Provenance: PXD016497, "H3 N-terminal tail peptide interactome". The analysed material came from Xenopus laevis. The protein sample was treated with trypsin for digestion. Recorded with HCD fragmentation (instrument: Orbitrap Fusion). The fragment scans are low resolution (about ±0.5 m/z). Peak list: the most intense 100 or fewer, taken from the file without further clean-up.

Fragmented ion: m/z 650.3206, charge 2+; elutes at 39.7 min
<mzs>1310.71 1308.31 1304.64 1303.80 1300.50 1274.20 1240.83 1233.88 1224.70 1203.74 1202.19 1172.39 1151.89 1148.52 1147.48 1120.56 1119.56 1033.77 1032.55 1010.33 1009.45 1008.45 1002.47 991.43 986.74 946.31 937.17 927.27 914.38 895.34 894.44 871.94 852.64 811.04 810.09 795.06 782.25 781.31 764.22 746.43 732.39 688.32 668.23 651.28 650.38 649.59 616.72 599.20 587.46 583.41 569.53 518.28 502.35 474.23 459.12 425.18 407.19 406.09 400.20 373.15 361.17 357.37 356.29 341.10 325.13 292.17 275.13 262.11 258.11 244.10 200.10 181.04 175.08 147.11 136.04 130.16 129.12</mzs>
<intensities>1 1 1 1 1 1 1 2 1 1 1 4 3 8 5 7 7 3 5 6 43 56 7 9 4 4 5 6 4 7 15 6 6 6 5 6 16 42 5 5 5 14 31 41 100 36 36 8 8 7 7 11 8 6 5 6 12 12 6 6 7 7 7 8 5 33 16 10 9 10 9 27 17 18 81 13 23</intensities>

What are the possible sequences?
YQNLLNEYSR [confident]

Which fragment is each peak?
y1 (175.08), y2-18 (244.10), y2 (262.11), b2-17 (275.13), b2 (292.17), b3 (406.09), y3 (425.18), y5 (668.23), b6 (746.43), y6-17 (764.22), y6 (781.31), y6 13C (782.25), y7 (894.44), y7 13C (895.34), y8-17 (991.43), y8 (1008.45), y8 13C (1009.45), y9-17 (1119.56)

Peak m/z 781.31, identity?
Peak m/z 781.31 -> y6: the last 6 residues (LNEYSR), charge 1+.

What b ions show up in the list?
b2, b3 and b6.

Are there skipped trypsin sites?
No, none.